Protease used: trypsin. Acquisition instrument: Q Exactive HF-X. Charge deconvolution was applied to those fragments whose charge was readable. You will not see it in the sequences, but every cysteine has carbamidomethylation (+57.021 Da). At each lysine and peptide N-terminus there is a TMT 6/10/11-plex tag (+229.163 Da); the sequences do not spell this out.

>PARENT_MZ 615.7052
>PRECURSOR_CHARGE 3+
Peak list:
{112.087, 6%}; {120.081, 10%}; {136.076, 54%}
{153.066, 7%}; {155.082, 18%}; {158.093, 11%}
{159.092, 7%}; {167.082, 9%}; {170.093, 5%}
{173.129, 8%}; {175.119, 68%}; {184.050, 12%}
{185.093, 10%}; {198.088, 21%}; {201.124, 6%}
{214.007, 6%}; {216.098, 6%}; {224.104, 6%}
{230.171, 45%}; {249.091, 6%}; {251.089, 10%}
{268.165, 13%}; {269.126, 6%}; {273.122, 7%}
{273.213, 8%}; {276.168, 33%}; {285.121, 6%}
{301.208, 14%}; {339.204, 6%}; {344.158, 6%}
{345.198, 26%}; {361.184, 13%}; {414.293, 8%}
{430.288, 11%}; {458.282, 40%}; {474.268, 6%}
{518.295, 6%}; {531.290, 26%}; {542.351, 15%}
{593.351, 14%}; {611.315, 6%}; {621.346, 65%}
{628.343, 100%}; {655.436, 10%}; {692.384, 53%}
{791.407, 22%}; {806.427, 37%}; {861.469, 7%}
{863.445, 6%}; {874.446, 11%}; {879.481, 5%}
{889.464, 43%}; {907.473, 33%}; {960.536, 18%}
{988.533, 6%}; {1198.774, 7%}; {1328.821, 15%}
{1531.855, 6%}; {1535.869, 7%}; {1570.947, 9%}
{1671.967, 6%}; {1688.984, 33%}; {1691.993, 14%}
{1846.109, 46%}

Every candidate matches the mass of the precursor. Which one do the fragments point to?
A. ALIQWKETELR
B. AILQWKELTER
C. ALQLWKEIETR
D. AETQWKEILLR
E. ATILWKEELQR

The peptide is ALQLWKEIETR (C). Matched b and y ions stand at 6 for A, 6 for B, 8 for C, 3 for D and 2 for E.

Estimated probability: 0.99
Ion assignments:
- 112.09: imm. R-NH3
- 158.09: y1-NH3
- 159.09: imm. W
- 175.12: y1
- 230.17: tag ion
- 273.21: a1
- 276.17: y2
- 301.21: b1
- 414.29: b2
- 518.30: y4
- 542.35: b3
- 655.44: b4
- 1198.77: b6